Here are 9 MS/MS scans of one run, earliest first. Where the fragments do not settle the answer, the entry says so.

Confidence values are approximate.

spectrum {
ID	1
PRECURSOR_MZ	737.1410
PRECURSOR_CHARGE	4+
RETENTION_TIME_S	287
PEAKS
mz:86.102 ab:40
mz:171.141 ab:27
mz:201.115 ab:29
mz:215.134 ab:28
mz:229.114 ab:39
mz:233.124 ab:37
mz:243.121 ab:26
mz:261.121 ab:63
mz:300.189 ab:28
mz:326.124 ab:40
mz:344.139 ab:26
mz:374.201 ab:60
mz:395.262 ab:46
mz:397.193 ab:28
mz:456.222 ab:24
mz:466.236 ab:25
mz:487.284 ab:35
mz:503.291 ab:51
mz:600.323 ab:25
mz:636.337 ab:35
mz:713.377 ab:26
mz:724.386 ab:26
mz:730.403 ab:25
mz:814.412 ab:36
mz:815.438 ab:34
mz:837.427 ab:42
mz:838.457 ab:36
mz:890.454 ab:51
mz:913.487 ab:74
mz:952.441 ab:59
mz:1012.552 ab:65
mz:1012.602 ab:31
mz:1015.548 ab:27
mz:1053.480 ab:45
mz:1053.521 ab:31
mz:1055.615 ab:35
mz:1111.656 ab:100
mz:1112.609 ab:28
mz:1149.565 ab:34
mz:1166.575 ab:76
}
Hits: {"VVTLIGK[Carbamidomethyl]DEVPYLILETDC[Carbamidomethyl]QVGDIAK": 0.15, "VVTLIGKDE[Carbamidomethyl]VPYLILETDC[Carbamidomethyl]QVGDIAK": 0.10, "VVTLIGKD[Carbamidomethyl]EVPYLILETDC[Carbamidomethyl]QVGDIAK": 0.10, "other": 0.65}
Positional isomers that this scan does not fully resolve.
Precursor neutral mass: 2944.535 Da
Peak annotations (first sequence):
300.189,b3
395.262,b4-H2O
503.291,y5
713.377,y7-NH3
730.403,y7
890.454,y8
1012.552,b9
1111.656,b10

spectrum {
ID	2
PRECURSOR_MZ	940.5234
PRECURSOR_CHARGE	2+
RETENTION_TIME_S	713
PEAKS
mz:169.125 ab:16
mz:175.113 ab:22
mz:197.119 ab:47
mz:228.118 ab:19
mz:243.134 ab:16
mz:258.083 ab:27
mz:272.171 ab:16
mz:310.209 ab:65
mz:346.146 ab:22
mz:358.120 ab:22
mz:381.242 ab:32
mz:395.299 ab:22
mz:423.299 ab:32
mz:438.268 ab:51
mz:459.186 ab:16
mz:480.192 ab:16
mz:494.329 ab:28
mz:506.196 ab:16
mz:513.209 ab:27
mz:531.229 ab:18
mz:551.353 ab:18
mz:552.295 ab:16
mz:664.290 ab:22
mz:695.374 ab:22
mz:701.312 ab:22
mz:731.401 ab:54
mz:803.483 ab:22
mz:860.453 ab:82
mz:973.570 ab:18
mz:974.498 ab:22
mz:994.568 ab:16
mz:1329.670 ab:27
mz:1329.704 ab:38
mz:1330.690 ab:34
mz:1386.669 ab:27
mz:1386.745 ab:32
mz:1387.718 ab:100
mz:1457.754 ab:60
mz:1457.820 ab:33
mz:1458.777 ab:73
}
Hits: {"PVLIAGPC[Carbamidomethyl]VIESLENLR": 0.85, "other": 0.15}
Chemical formula: C83H142N22O25S | Precursor neutral mass: 1879.032 Da
Peak annotations:
310.209,b3
395.299,a4
423.299,b4
494.329,b5
551.353,b6
731.401,y6
860.453,y7
1329.670,y11
1457.754,y13

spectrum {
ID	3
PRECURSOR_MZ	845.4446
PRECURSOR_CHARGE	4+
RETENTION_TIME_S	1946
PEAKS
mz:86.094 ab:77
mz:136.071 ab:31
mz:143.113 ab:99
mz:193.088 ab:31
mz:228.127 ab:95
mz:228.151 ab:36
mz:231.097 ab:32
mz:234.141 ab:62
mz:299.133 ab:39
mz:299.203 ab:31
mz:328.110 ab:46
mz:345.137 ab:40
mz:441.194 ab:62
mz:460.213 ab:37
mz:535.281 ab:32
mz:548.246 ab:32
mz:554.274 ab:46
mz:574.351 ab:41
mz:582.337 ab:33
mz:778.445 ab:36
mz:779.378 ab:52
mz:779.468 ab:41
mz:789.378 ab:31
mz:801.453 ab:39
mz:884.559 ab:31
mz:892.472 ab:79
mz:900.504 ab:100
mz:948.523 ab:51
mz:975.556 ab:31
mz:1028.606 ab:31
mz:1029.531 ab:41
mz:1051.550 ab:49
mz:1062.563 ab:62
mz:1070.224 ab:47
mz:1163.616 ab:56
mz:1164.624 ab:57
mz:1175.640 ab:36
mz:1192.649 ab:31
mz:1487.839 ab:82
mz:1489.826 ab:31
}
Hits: {"LGVEAEVH[Carbamidomethyl]GIIGATENMIGPAAYKPDDILISK": 0.15, "[Carbamidomethyl]-LGVEAEVHGIIGATENMIGPAAYKPDDILISK": 0.05, "LGVEAE[Carbamidomethyl]VHGIIGATENMIGPAAYKPDDILISK": 0.05, "LGVE[Carbamidomethyl]AEVHGIIGATENMIGPAAYKPDDILISK": 0.05, "other": 0.70}
Positional isomers that this scan does not fully resolve.
Precursor neutral mass: 3377.749 Da
Peak annotations (first sequence):
86.094,immonium L/I
234.141,y2
900.504,y8
1028.606,y9
1029.531,y19-H2O 2+
1062.563,b10
1070.224,y30 3+
1175.640,b11
1487.839,y14

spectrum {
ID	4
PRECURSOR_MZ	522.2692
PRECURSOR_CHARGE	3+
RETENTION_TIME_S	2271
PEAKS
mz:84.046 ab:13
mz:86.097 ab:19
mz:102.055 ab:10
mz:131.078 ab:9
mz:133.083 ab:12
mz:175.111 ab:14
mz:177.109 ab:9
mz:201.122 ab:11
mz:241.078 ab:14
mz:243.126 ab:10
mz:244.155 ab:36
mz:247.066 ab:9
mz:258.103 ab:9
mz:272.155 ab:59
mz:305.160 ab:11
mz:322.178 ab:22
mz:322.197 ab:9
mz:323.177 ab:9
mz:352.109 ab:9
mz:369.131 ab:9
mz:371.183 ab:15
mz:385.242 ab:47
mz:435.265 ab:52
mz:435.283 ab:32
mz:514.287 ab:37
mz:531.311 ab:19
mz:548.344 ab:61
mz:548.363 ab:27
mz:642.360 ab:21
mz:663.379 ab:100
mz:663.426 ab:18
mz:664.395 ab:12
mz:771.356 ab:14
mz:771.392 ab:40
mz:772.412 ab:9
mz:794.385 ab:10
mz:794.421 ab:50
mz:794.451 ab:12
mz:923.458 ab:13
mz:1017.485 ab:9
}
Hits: {"[Carbamidomethyl]-TIIEQEMDLLFR": 0.70, "other": 0.30}
Precursor neutral mass: 1563.786 Da
Peak annotations:
86.097,immonium L/I
102.055,immonium E
305.160,y2-NH3
385.242,b3
435.265,y3
514.287,b4
548.363,y4
663.379,y5
771.392,b6
794.421,y6
923.458,y7

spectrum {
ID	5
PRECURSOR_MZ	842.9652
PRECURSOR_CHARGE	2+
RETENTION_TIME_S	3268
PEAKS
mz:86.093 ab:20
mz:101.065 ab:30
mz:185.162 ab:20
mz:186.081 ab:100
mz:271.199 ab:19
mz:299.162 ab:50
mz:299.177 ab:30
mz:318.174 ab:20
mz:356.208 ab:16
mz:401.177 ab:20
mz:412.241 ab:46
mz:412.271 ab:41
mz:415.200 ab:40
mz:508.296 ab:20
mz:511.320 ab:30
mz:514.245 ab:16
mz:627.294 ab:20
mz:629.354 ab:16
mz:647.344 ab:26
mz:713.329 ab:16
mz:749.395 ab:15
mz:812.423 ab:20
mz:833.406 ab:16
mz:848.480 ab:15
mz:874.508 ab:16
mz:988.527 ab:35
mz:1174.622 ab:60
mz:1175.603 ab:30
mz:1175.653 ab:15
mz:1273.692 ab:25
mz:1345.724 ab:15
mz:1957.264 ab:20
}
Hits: {"[Carbamidomethyl]-AGILVWDLITEVNGK": 0.55, "other": 0.45}
Precursor neutral mass: 1683.916 Da
Peak annotations:
299.177,b3
318.174,y3
415.200,int(WDL)
511.320,b5
647.344,y6
812.423,b7
988.527,y9
1174.622,y10
1273.692,y11

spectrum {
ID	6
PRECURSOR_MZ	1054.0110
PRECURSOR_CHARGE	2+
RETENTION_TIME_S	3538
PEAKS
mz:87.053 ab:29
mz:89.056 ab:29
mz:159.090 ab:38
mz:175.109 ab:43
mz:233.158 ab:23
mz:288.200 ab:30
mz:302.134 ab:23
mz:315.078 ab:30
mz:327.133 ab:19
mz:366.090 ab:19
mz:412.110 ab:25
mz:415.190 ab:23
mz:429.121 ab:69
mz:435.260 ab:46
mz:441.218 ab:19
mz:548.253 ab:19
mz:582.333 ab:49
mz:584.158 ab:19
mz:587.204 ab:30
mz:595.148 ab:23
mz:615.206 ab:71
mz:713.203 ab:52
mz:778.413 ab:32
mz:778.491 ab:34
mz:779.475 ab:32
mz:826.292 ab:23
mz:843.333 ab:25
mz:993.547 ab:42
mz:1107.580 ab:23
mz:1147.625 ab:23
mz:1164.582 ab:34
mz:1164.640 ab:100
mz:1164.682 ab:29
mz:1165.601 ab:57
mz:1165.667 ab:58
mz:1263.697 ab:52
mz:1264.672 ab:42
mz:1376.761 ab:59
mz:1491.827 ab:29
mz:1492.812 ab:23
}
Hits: {"EEGNWDLVGNNTPVFFIR": 0.70, "other": 0.30}
Precursor neutral mass: 2106.007 Da
Peak annotations:
87.053,immonium N
159.090,immonium W
288.200,y2
435.260,y3
582.333,y4
993.547,y8
1107.580,y9
1263.697,y11
1376.761,y12

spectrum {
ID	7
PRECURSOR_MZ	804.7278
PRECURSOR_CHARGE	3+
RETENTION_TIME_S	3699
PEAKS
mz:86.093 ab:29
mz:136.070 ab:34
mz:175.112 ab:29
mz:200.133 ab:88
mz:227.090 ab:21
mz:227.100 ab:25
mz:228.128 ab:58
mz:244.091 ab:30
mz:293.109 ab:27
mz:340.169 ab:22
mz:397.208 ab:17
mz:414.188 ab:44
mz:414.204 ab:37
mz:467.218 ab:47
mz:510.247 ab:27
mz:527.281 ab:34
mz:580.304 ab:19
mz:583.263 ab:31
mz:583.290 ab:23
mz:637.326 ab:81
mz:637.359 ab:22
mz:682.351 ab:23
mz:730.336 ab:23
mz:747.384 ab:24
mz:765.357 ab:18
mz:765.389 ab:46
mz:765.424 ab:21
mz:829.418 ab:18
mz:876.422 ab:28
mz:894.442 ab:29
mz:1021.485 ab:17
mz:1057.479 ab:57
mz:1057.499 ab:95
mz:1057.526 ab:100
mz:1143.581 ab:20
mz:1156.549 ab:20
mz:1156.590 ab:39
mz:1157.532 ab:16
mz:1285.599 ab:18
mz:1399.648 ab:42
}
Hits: {"[Carbamidomethyl]-GLADIFPEINEVYEQGLYER": 0.70, "other": 0.30}
Precursor neutral mass: 2411.162 Da
Peak annotations:
414.204,b4
467.218,y3
527.281,b5
580.304,y4
637.326,y5
747.384,y6-H2O
765.389,y6
876.422,y7-H2O
894.442,y7
1057.499,y8
1156.549,y9
1285.599,y10
1399.648,y11

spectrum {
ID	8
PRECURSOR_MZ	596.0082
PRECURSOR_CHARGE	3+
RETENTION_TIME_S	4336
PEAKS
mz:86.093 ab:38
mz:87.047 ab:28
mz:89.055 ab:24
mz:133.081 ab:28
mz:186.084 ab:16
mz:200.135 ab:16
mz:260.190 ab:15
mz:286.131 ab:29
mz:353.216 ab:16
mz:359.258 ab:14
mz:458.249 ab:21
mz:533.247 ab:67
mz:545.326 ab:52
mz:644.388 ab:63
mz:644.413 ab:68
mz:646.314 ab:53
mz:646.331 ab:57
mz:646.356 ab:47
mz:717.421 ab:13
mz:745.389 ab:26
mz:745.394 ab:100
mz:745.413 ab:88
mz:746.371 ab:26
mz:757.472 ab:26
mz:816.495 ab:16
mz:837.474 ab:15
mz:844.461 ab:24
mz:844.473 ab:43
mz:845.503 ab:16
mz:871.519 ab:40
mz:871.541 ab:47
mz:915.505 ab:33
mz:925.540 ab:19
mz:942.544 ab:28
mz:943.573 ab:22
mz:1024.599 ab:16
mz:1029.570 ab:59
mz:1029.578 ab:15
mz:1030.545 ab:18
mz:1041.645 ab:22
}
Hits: {"[Carbamidomethyl]-GRFDIVVANIVADVIK": 0.60, "GRFD[Carbamidomethyl]IVVANIVADVIK": 0.10, "other": 0.30}
Positional isomers that this scan does not fully resolve.
Precursor neutral mass: 1785.003 Da
Peak annotations (first sequence):
186.084,int(AN)
359.258,y3
458.249,b8 2+
533.247,b4
545.326,y5
644.388,y6
646.331,b5
745.394,b6
757.472,y7
844.473,b7
871.519,y8
915.505,b8
925.540,y9-NH3
942.544,y9
1024.599,y10-NH3
1041.645,y10

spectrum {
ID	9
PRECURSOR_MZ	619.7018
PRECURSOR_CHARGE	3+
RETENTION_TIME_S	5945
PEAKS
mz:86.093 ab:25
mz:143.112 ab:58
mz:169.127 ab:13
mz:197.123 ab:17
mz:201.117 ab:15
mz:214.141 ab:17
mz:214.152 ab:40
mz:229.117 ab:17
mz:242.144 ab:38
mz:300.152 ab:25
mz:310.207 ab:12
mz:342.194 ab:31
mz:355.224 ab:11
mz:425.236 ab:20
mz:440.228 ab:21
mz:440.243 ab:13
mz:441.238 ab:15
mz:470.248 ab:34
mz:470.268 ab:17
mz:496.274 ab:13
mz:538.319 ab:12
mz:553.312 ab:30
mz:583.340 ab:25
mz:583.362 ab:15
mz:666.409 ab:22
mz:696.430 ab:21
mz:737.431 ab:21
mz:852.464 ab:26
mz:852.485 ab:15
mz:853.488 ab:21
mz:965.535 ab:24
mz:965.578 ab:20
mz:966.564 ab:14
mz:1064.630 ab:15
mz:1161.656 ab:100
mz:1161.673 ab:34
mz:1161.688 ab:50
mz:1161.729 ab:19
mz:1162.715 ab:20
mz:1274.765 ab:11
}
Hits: {"[Carbamidomethyl]-IALDLLPVIDALLGAHR": 0.70, "other": 0.30}
Precursor neutral mass: 1856.084 Da
Peak annotations:
214.152,a2
440.243,y4
470.268,b4
496.274,int(PVIDA)
553.312,y5
583.340,b5
666.409,y6
696.430,b6
737.431,y7
852.464,y8
965.535,y9
1064.630,y10
1161.673,y11
1274.765,y12

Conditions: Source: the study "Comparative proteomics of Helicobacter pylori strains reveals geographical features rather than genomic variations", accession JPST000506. Sample conditions: organism: Helicobacter pylori. Proteins were subjected to digestion with trypsin.